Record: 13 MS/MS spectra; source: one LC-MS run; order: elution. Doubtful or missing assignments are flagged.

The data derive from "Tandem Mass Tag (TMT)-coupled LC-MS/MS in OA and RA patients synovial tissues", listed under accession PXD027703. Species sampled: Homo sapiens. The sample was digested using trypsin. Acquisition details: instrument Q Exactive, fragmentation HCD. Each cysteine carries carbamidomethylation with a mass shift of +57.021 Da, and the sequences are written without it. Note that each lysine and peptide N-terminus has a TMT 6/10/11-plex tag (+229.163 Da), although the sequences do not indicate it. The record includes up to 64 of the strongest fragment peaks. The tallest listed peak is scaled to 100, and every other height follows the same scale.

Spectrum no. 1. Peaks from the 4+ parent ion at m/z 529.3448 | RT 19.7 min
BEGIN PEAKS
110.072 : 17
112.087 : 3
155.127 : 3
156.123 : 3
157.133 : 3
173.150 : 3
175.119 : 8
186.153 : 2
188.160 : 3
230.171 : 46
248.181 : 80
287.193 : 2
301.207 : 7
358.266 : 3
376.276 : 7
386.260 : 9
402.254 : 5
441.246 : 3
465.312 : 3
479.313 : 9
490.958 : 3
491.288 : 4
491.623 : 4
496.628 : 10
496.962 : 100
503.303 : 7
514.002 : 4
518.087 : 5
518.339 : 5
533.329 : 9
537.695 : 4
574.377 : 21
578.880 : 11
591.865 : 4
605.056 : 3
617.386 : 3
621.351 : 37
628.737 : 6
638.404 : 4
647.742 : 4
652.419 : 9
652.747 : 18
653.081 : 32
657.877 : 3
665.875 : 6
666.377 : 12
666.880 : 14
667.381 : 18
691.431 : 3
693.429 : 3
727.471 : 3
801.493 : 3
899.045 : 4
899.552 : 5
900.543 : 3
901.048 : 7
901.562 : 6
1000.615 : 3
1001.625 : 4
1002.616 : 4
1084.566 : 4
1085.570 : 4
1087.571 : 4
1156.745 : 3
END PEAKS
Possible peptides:
1. ATTPKPQKPTK via the M+1 peak, moderate
What each peak is: 230.171 cleaved tag | 574.377 y3 | 578.880 y6++ | 386.260 y6+++ | 479.313 b5++ | 376.276 y1 | 503.303 b3 | 301.207 b1 | 402.254 b2 | 537.695 y8+++ | 514.002 b8+++ | 591.865 b7++ | 605.056 y10+++ | 1156.745 y6 | 358.266 y1-H2O

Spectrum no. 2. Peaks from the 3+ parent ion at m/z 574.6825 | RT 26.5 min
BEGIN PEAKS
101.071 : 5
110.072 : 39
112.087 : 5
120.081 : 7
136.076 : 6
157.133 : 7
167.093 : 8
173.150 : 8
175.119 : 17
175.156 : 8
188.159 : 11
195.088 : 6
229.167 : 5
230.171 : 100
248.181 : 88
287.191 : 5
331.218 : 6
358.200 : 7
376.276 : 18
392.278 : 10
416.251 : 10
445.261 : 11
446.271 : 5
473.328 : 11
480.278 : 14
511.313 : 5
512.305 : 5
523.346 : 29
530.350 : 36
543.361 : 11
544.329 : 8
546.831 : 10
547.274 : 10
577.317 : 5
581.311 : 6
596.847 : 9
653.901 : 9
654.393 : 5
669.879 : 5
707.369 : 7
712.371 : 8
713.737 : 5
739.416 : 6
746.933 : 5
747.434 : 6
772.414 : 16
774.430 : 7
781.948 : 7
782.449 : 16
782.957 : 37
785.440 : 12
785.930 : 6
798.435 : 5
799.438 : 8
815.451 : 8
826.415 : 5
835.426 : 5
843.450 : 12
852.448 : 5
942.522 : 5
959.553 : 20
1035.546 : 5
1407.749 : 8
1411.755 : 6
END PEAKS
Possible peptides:
1. WYQQKPGK, weak
What each peak is: 230.171 cleaved tag | 530.350 y3 | 376.276 y1 | 416.251 b1 | 596.847 b5++ | 653.901 y7++ | 707.369 b3 | 136.076 Imm-Y | 101.071 Imm-Q | 835.426 b4

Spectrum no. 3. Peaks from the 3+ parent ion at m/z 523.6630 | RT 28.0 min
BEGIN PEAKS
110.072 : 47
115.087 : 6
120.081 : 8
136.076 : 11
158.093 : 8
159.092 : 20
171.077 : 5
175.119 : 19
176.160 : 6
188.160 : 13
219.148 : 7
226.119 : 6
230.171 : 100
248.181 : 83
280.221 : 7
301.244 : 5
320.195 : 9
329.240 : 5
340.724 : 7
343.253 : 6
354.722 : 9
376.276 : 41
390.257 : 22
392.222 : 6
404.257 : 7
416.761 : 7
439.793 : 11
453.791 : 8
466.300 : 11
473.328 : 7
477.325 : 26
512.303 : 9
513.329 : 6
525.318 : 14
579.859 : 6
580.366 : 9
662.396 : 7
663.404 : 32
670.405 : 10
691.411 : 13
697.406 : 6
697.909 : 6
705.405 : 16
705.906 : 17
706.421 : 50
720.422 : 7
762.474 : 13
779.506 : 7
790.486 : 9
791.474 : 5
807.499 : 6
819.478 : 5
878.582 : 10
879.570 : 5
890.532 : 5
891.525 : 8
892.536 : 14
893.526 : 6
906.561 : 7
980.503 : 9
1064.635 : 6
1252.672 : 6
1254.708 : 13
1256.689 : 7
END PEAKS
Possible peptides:
1. PRPQVVWTK, very strong
Calculated monoisotopic mass: 1567.9604 Da | Mass error: +4.3 ppm | Protein: Myosin-binding protein C, fast-type (MYBPC2, Q14324) | Protein positions: 868-876
What each peak is: 230.171 cleaved tag | 376.276 y1 | 663.404 y3 | 477.325 y2 | 159.092 Imm-W | 691.411 b4-NH3 | 762.474 y4 | 466.300 b2-NH3 | 790.486 b5-NH3 | 354.722 b4++ | 453.791 b6++ | 779.506 a5 | 404.257 b5++ | 807.499 b5

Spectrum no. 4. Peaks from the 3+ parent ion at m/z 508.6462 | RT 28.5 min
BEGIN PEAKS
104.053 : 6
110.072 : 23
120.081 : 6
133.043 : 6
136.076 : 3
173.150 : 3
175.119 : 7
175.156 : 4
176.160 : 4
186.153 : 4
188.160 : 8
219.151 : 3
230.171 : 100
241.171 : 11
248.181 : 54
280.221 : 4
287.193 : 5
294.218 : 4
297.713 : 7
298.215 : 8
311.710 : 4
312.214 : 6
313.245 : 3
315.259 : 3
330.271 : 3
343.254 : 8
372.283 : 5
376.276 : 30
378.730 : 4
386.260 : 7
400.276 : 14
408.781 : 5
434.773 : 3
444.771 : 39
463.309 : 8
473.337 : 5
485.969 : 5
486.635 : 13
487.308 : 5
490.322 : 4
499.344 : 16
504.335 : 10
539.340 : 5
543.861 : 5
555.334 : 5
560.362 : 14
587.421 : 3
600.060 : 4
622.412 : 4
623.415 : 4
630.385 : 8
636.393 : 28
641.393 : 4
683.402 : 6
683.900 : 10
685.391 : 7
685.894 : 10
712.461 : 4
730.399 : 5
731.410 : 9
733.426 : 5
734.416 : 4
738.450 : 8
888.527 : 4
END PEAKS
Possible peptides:
1. GLPGAQGAPGLK, very weak
What each peak is: 230.171 cleaved tag | 376.276 y1 | 400.276 b2 | 287.193 b1 | 372.283 a2

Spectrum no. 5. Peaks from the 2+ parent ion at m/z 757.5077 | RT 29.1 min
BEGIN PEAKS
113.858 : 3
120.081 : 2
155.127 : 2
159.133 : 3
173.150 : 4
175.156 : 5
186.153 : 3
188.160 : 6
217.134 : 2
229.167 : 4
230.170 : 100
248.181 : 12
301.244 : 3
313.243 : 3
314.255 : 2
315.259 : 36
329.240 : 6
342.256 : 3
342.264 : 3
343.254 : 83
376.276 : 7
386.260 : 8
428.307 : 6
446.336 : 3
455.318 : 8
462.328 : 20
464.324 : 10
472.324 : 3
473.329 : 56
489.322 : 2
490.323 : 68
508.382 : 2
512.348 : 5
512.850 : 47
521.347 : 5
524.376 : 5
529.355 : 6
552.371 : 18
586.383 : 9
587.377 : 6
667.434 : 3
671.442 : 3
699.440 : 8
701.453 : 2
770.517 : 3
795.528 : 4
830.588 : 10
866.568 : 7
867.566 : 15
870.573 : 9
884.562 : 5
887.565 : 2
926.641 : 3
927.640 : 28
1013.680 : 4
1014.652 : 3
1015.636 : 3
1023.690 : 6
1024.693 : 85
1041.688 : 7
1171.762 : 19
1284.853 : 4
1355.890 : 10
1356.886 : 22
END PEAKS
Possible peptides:
1. LFPPKPK, moderate
2. IFPPKPK, very weak
Mass alone cannot separate the I and L versions.
What each peak is under the best match: 230.170 cleaved tag | 1024.693 y5 | 343.254 b1 | 490.323 b2 | 473.329 y2 | 512.850 y5++ | 315.259 a1 | 927.640 y4 | 462.328 a2 | 1171.762 y6 | 552.371 internal PPK | 464.324 y4++ | 830.588 y3 | 586.383 y6++ | 455.318 y2-H2O | 699.440 internal FPPK | 1041.688 b5 | 376.276 y1 | 587.377 b3 | 521.347 b5++ | 120.081 Imm-F

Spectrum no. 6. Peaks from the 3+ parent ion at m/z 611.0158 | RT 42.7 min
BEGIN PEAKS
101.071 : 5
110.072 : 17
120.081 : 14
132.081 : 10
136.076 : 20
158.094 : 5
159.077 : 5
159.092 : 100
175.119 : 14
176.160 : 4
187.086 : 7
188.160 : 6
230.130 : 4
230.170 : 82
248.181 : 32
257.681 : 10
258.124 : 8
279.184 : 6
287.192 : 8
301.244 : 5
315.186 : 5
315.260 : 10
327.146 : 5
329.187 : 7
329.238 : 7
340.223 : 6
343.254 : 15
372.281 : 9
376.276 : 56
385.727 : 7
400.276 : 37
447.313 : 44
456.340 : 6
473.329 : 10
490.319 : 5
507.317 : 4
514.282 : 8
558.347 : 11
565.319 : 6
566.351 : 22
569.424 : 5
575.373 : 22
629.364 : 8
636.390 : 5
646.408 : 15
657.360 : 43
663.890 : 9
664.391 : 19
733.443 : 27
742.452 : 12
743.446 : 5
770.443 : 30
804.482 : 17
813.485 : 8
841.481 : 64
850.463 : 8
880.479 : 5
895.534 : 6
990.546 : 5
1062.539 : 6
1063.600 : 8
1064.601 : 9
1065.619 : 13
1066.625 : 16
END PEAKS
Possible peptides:
1. GLPCLAWASAQAK, very strong
Calculated monoisotopic mass: 1830.0228 Da | Mass error: +1.5 ppm | Protein: Prothrombin (F2, P00734) | Protein positions: 231-243 | Termini: one end was not made by the enzyme
What each peak is: 159.092 Imm-W | 230.170 cleaved tag | 841.481 b6 | 376.276 y1 | 447.313 y2 | 657.360 b4 | 400.276 b2 | 770.443 b5 | 733.443 y5 | 575.373 y3 | 804.482 y6 | 646.408 y4 | 742.452 a5 | 558.347 y3-NH3 | 372.281 a2 | 258.124 internal AW | 629.364 a4 | 287.192 b1 | 813.485 a6 | 101.071 Imm-Q | 159.077 internal AS | 230.130 internal AW-CO

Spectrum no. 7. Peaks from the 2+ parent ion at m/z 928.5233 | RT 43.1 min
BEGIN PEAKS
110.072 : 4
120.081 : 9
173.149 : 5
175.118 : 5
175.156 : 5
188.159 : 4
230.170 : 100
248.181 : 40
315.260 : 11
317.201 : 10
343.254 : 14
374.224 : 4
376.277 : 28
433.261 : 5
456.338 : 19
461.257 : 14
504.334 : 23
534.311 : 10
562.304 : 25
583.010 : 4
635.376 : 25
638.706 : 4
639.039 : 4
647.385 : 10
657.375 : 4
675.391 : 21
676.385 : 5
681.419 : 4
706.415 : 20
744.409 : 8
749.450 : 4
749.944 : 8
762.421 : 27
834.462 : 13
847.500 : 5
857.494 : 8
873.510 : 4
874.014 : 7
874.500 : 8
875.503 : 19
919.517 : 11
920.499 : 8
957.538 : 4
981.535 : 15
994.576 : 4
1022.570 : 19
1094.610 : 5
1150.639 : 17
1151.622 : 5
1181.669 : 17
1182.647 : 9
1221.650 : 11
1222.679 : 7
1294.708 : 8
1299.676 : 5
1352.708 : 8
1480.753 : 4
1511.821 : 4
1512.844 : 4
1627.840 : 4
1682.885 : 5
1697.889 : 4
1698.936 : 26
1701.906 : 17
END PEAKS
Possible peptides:
1. SGSTISLFQAMQK, very strong
Calculated monoisotopic mass: 1855.0279 Da | Mass error: +2.2 ppm | Protein: Plectin (PLEC, Q15149) | Protein positions: 3578-3590 | Termini: one end was not made by the enzyme
What each peak is: 230.170 cleaved tag | 376.277 y1 | 762.421 b6 | 562.304 b4 | 635.376 y3 | 504.334 y2 | 675.391 b5 | 706.415 y4 | 1022.570 b8 | 875.503 b7 | 1150.639 b9 | 1181.669 y8 | 981.535 y6 | 461.257 b3 | 834.462 y5 | 919.517 parent-H2O++ | 1221.650 b10 | 534.311 a4 | 317.201 b1 | 120.081 Imm-F | 857.494 b7-H2O | 1352.708 b11 | 744.409 b6-H2O | 1094.610 y7 | 433.261 a3 | 1480.753 b12 | 657.375 b5-H2O | 374.224 b2 | 994.576 a8

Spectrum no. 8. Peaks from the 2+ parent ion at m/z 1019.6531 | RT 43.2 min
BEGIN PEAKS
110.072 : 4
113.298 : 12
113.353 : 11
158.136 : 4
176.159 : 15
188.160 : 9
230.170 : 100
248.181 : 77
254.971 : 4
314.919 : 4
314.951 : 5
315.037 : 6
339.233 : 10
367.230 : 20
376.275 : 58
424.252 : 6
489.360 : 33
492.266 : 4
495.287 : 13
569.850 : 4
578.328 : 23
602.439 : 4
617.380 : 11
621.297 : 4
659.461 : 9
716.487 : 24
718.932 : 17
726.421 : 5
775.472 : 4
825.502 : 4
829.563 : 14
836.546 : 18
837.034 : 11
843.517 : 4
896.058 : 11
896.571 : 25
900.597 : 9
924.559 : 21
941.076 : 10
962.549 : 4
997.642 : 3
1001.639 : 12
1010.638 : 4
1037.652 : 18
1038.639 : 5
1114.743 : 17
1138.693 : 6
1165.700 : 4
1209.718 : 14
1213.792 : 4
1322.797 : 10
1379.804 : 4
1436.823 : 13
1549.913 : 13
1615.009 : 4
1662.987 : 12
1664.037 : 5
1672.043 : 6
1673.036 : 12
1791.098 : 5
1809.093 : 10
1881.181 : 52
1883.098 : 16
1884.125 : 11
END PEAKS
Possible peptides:
1. HGKLQ(+0.98)DAINILK, strong
Calculated monoisotopic mass: 2037.2555 Da | Mass error: +17.7 ppm | Protein: Leucine-rich PPR motif-containing protein, mitochondrial (LRPPRC, P42704) | Protein positions: 761-772
What each peak is: 230.170 cleaved tag | 376.275 y1 | 489.360 y2 | 716.487 y4 | 367.230 b1 | 829.563 y5 | 1209.718 b7 | 1436.823 b9 | 1549.913 b10 | 1662.987 b11 | 339.233 a1 | 1322.797 b8 | 900.597 y6 | 424.252 b2 | 1672.043 y11 | 602.439 y3 | 775.472 b10++ | 1010.638 parent-H2O++ | 1615.009 y10 | 110.072 Imm-H | 997.642 y7-H2O

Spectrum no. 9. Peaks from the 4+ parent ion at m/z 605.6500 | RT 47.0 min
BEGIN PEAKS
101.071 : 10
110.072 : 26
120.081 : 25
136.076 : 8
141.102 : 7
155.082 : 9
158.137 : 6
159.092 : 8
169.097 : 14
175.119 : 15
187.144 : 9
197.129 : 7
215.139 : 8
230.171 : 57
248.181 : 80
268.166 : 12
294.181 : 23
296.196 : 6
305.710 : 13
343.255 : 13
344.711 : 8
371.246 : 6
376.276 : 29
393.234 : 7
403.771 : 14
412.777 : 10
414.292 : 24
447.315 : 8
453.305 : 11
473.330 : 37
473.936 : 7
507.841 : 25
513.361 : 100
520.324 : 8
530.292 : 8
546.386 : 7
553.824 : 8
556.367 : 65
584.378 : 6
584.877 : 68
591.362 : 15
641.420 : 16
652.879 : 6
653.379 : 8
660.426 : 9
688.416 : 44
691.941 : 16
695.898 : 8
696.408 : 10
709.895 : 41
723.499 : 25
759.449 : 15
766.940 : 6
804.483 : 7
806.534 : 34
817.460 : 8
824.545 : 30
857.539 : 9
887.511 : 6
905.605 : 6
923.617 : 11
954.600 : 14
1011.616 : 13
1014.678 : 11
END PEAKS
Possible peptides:
1. IAVPITVITLGPPSKPK via the M+1 peak, very strong
Calculated monoisotopic mass: 2417.5594 Da | Protein: Titin (TTN, Q8WZ42) | Protein positions: 28572-28588
What each peak is: 513.361 b3 | 584.877 y7++ | 556.367 y6++ | 230.171 cleaved tag | 473.330 y2 | 806.534 b6-H2O | 824.545 b6 | 376.276 y1 | 723.499 b5 | 507.841 y5++ | 414.292 b2 | 691.941 y9++ | 641.420 y8++ | 343.255 b1 | 268.166 internal AVP | 923.617 b7 | 1014.678 y5 | 187.144 internal IT-CO | 155.082 internal GP | 215.139 internal IT | 197.129 internal VP | 371.246 y6+++ | 905.605 b7-H2O

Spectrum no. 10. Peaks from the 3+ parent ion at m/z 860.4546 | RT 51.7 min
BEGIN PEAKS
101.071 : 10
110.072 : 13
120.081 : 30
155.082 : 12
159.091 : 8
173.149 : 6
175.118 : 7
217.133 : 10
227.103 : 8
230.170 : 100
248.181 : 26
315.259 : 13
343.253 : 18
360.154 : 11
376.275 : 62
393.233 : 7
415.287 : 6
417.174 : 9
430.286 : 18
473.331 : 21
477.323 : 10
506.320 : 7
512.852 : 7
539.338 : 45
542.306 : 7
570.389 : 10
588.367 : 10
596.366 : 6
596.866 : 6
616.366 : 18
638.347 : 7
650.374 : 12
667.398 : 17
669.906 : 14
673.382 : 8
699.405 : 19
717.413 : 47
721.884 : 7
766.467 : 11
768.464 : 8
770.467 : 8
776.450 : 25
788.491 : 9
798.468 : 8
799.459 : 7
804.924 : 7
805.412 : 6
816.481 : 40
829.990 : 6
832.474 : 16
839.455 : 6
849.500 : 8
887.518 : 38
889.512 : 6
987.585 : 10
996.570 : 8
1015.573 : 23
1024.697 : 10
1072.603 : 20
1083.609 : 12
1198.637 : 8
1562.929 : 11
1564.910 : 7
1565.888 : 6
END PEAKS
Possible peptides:
1. LSWTVAQGPFDSFM(+15.99)VQYK via the M+1 peak, moderate
2. LSWTVAQGP(+15.99)FDSFMVQYK via the M+1 peak, very weak
Localization is not certain.
Protein: Tenascin-X (TNXB, P22105) | Protein positions: 1279-1296
What each peak is under the best match: 230.170 cleaved tag | 376.275 y1 | 717.413 b4 | 539.338 y2 | 816.481 b5 | 887.518 b6 | 120.081 Imm-F | 1015.573 b7 | 1072.603 b8 | 699.405 b4-H2O | 616.366 b3 | 430.286 b2 | 343.253 b1 | 667.398 y3 | 315.259 a1 | 650.374 y3-NH3 | 1083.609 y7-CH4SO | 155.082 internal GP | 360.154 internal PFD | 766.467 y4 | 588.367 a3 | 101.071 Imm-Q | 987.585 a7 | 417.174 internal GPFD | 788.491 a5 | 1198.637 y8-CH4SO | 798.468 b5-H2O | 159.091 Imm-W | 849.500 y5-CH4SO | 996.570 y6-CH4SO

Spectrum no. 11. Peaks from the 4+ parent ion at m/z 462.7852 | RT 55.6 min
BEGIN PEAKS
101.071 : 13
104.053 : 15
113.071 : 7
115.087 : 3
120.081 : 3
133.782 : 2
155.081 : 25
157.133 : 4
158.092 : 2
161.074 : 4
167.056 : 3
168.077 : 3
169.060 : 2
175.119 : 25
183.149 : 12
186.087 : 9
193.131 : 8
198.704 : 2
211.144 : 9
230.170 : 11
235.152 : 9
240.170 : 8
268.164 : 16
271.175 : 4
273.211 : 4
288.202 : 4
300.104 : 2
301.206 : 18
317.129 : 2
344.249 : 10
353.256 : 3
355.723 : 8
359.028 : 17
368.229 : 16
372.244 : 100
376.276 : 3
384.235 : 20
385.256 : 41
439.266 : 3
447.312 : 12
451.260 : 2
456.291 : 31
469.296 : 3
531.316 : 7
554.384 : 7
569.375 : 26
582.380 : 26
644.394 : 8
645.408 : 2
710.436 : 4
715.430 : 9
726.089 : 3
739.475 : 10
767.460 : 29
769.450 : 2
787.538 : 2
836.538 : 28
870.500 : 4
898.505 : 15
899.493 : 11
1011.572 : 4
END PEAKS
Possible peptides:
1. AAPLQGMLPGLLAPLR via the M+1 peak, very strong
Calculated monoisotopic mass: 1846.1066 Da | Protein: Collagen alpha-3(VI) chain (COL6A3, P12111) | Protein positions: 610-625
What each peak is: 372.244 b2 | 385.256 y3 | 456.291 y4 | 767.460 b6 | 836.538 y8 | 582.380 b4 | 569.375 y5 | 175.119 y1 | 155.081 internal PG | 301.206 b1 | 368.229 y3-NH3 | 268.164 internal LPG | 898.505 b7 | 104.053 Imm-M | 101.071 Imm-Q | 183.149 internal PL-CO | 230.170 cleaved tag | 739.475 y7 | 344.249 a2 | 211.144 internal PL | 186.087 internal QG | 193.131 y3++ | 554.384 a4 | 870.500 a7 | 271.175 y2-NH3 | 288.202 y2 | 710.436 b5 | 273.211 a1 | 1011.572 b8 | 469.296 b3 | 439.266 y4-NH3 | 317.129 internal QGM | 158.092 y1-NH3

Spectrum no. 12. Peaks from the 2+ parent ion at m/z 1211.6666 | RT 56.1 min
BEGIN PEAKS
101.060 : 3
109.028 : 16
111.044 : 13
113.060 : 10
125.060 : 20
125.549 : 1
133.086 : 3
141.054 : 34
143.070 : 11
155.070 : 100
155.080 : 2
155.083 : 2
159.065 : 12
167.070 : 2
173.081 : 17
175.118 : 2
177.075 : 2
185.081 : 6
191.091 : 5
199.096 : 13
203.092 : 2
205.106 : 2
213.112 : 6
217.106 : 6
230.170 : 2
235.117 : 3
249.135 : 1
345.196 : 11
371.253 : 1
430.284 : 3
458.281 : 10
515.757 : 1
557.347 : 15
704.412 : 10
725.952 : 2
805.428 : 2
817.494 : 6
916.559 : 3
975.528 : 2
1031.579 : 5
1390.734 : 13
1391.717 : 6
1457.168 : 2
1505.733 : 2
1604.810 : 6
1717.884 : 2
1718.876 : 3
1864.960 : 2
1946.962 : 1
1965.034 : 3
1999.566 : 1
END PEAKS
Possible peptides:
1. DIVFLVDGSSALGLANFNAIR via the M+1 peak, strong
Calculated monoisotopic mass: 2420.3266 Da | Protein: Collagen alpha-3(VI) chain (COL6A3, P12111) | Protein positions: 445-465
What each peak is: 557.347 b3 | 1390.734 y14 | 345.196 b1 | 458.281 b2 | 704.412 b4 | 1604.810 y16 | 817.494 b5 | 1031.579 b7 | 1718.876 y17 M+1 | 916.559 b6 | 430.284 a2 | 230.170 cleaved tag | 1717.884 y17 | 1864.960 y18 | 1505.733 y15 | 175.118 y1 | 805.428 y7 | 975.528 y9

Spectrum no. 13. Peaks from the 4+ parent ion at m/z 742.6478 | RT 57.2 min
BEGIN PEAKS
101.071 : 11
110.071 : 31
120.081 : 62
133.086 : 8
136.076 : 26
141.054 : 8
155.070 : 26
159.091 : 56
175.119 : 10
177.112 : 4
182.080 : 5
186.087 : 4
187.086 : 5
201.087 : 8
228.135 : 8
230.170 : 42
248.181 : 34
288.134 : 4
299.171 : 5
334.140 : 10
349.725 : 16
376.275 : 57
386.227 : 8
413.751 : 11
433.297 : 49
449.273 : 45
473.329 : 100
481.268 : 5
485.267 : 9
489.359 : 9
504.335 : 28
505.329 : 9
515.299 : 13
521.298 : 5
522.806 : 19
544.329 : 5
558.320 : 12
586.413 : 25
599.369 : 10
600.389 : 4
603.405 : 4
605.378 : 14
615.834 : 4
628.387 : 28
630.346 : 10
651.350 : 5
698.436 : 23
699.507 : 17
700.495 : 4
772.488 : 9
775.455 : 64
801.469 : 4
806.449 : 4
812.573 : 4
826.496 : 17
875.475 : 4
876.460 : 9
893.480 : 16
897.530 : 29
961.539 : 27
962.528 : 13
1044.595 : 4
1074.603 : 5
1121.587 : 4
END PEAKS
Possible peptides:
1. DLGIFWLNAAETWVDISSNTAGK via the M+1 peak, very strong
Calculated monoisotopic mass: 2965.5591 Da | Protein: Neutral alpha-glucosidase AB (GANAB, Q14697) | Protein positions: 310-332
What each peak is: 775.455 b5 | 120.081 Imm-F | 376.275 y1 | 159.091 Imm-W | 433.297 y2 | 230.170 cleaved tag | 628.387 b4 | 504.335 y3 | 961.539 b6 | 893.480 y7 | 605.378 y4 | 515.299 b3 | 876.460 y7-NH3 | 299.171 internal LNA | 1074.603 b7 | 875.475 y7-H2O | 1121.587 y9 | 806.449 y6 | 600.389 a4